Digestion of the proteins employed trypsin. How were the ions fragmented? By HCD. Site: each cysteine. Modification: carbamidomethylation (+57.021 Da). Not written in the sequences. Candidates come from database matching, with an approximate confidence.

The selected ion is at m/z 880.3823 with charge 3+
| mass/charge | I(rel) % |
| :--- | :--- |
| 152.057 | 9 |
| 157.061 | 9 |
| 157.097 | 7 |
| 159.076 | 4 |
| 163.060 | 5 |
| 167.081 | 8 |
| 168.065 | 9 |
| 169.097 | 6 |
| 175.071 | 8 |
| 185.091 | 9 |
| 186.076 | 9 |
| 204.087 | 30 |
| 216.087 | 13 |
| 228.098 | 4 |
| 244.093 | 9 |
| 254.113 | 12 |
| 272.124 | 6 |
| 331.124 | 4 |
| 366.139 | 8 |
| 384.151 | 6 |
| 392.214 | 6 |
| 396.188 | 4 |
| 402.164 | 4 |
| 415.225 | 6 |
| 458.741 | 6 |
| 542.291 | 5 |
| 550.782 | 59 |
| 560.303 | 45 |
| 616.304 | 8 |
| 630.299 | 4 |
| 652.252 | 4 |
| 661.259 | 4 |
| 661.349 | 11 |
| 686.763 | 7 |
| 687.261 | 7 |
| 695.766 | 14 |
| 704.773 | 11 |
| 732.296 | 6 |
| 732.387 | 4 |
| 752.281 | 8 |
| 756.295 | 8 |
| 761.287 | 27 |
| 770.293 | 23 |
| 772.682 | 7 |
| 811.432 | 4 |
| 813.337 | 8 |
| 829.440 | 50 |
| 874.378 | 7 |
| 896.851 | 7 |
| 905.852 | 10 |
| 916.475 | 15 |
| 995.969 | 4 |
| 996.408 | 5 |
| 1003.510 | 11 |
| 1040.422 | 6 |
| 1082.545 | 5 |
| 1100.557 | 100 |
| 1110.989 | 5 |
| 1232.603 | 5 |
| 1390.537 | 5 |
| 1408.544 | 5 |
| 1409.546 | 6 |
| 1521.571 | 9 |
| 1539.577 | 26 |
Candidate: SSSSASQSNHSCTSMPSSPATPASGTK
Confidence in the match: 90%
Modified residues: only the fixed ones; Precursor mass error: +0.6 ppm; Intensity explained: 77%
Assignments: y12 1100.557, y12++ 550.782, y9 829.440, y6 560.303, b15-H2O++ 761.287, b15 1539.577, b15++ 770.293, y10 916.475, b14-H2O++ 695.766, int. PSS-H2O 254.113, y7 661.349, b14++ 704.773, y11 1003.510, b18++ 905.852, b3-H2O 244.093, b15-H2O 1521.571, int. PS 185.091, b2-H2O 157.061, int. PS-H2O 167.081, y13++ 616.304, b2 175.071, b18-H2O++ 896.851, precursor-H2O+++ 874.378, int. PS-CO 157.097, y9++ 415.225, y4 392.214, int. PSS 272.124, y10++ 458.741, int. PA 169.097, b14 13C 1409.546, b21++ 1040.422, b14 1408.544, y6-H2O 542.291, y12-H2O 1082.545, b14-H2O 1390.537, b5-H2O 402.164, y8 732.387, b13++ 661.259, b4-H2O 331.124, int. SA 159.076, b13-H2O++ 652.252, y9-H2O 811.432